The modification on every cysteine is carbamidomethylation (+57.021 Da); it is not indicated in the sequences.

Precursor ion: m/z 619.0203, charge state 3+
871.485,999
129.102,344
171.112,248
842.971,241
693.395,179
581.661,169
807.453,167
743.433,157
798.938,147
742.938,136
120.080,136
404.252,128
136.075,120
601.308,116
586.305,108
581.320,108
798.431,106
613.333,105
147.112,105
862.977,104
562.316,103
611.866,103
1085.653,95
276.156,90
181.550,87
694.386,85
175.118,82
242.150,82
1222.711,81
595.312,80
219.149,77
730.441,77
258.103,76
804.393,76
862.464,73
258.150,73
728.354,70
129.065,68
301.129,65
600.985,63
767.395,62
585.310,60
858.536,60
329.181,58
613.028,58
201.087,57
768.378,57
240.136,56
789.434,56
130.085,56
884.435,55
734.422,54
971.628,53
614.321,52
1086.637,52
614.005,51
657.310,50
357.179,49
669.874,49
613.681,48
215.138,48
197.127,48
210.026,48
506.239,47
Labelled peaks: y1 (147.112), y2 (276.156), y3 (404.252), y6 (730.441), y7 (858.536), y8 (971.628), y9 (1085.653), y10 (1222.711), y10^2 (611.866), y11^2 (693.395), y12^2 (742.938), y13^2 (807.453), y14^2 (842.971), y14^3 (562.316), y15^2 (871.485), y15^3 (581.320), b2 (171.112), b3 (242.150), b8 (884.435), b12^2 (669.874), y1-18 (129.102), y1-17 (130.085), y2-18 (258.150), y12-17^2 (734.422), y13-17^2 (798.938), y15-18^2 (862.464), y15-17^2 (862.977), precursor-18^3 (613.028), precursor-17^3 (613.333), int(GA) (129.065), int(AE) (201.087), int(YH) (301.129), int(GAEV) (357.179), imm Y (136.075), y12^2 isotope (743.433)
Matches:
1) IGAEVYHNLKNVIKEK	high
Calculated monoisotopic mass: 1854.0363 Da; Intensity explained: 69%; Backbone bonds with an ion: 14 of 15; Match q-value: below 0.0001; From protein: Alpha-enolase (ENO1, P06733); Location: 184-199; Taxon: Homo sapiens; Residues the ladder does not order: N11-V12

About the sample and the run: Species: Homo sapiens. Digestion: trypsin. Spectra from Orbitrap Eclipse, fragmentation method HCD.